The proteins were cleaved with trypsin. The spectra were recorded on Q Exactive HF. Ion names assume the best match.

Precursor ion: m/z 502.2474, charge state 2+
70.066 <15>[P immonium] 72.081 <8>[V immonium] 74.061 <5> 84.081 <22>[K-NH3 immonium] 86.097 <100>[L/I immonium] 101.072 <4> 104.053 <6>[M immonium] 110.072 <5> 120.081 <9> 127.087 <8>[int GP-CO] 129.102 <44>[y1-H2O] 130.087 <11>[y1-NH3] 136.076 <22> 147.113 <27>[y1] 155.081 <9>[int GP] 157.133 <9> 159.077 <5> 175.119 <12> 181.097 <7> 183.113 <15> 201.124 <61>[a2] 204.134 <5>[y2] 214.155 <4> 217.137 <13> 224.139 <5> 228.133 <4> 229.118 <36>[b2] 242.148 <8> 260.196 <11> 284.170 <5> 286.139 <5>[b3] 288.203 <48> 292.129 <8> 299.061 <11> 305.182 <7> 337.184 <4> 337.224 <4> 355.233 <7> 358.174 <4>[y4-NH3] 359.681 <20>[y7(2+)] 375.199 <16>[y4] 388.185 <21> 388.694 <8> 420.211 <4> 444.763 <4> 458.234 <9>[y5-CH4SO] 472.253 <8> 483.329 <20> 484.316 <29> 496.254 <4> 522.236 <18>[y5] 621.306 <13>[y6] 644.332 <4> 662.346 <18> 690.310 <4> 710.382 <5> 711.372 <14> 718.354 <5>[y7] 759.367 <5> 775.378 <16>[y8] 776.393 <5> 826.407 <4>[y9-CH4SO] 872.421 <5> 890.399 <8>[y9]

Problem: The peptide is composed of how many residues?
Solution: It contains 10 residues.

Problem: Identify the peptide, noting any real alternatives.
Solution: LDGPVM(ox)GNGK
P(correct): 99%

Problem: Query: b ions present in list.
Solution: b2 and b3.